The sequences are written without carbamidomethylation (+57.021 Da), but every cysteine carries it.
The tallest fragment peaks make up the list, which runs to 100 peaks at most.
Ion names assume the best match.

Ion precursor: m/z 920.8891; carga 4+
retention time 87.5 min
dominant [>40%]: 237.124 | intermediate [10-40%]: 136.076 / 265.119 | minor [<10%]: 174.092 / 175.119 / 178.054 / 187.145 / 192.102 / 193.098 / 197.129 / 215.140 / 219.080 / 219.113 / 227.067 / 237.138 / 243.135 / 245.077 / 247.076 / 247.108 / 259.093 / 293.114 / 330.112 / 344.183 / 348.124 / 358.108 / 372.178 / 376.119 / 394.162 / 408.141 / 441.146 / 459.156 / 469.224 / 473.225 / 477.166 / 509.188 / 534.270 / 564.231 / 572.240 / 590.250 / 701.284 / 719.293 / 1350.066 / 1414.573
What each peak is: [(175.119, "y1 +R"), (469.224, "y3 +MY"), (534.270, "y8++"), (265.119, "b2 +TY"), (394.162, "b3 +E"), (509.188, "b4 +D"), (247.108, "b2-H2O"), (237.124, "a2"), (187.145, "int TL-CO"), (197.129, "int TL-H2O"), (215.140, "int TL"), (219.080, "int DM-CO"), (227.067, "int ED-H2O"), (243.135, "int LE"), (245.077, "int ED"), (247.076, "int DM"), (259.093, "int EE"), (293.114, "int YE"), (330.112, "int DMT-H2O"), (344.183, "int TLE"), (348.124, "int DMT"), (358.108, "int EDM-H2O"), (372.178, "int LEE"), (376.119, "int EDM"), (408.141, "int YED"), (473.225, "int TLEE"), (477.166, "int EDMT"), (136.076, "Y immonium")]
Proposed peptide: TYEDMTLEELEDHEDEFNEEDERAIEMYR
Confidence in the match: about even
Other candidates: nothing close

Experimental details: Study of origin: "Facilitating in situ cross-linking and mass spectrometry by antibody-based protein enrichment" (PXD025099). Biological source: Homo sapiens. The sample: material: cells; treatment: in situ cross-linking with DSS; extract: anti-CCT antibody immunoprecipitation. The proteins underwent trypsin digestion. Note that the data were acquired on Q Exactive HF with HCD fragmentation.